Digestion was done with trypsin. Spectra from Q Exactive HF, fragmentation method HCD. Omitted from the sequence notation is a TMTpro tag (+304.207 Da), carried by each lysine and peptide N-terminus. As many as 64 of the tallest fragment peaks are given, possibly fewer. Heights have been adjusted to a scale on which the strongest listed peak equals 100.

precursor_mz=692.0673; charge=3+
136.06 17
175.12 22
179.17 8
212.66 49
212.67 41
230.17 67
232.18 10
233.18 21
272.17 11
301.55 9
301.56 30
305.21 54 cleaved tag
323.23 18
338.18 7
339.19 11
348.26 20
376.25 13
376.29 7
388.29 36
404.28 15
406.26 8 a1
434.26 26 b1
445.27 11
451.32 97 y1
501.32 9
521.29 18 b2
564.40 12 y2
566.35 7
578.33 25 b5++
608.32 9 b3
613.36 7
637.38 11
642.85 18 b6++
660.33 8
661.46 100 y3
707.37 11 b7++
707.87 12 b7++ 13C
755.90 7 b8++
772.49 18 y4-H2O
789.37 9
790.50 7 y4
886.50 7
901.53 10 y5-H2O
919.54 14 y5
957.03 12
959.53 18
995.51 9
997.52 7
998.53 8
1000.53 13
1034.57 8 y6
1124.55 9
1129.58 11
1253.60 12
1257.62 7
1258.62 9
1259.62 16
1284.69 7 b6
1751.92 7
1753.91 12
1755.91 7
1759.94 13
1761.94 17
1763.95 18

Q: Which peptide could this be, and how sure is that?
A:
1. ESSKDEEPLK	very strong

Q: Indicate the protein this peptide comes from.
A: Microtubule-associated protein 2 (Map2, P20357), residues 363 to 372.